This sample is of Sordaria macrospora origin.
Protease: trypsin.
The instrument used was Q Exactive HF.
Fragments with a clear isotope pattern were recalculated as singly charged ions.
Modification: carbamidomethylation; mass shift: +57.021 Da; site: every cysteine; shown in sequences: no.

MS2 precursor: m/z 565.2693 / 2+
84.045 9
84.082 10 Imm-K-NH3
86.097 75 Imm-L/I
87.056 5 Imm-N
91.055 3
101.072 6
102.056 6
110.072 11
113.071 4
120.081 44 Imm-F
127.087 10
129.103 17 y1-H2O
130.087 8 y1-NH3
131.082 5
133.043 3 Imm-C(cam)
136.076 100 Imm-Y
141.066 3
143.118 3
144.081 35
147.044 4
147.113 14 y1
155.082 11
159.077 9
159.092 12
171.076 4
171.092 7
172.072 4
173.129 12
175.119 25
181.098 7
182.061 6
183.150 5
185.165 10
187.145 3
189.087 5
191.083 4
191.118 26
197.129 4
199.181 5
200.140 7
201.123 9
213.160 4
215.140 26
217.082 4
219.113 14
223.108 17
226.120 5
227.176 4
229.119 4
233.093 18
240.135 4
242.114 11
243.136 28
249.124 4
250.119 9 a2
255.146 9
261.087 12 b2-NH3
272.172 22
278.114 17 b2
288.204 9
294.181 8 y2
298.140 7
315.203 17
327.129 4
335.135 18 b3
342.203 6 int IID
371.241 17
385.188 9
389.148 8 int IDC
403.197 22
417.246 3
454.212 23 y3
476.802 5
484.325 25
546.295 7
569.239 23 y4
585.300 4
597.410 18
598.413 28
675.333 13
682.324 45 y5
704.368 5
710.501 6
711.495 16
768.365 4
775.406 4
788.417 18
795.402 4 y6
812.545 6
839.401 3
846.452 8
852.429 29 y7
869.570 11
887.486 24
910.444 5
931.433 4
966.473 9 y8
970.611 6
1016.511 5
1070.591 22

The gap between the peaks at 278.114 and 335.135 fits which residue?
The interval measures 57.021 and matches glycine (G), residue mass 57.021.

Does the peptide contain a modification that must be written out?
Modifications to report: none.

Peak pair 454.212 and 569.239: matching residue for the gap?
That is a gap of 115.027, so it matches aspartate (D) (residue mass 115.027).

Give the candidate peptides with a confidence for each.
YNGIIDCFK [confident, 99%]

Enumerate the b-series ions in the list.
b2 and b3.

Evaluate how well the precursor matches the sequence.
Calculated m/z: 565.2710; error: -2.9 ppm.

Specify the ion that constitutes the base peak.
The peak at m/z 136.076 is assigned to Imm-Y, which represents the immonium ion of tyrosine.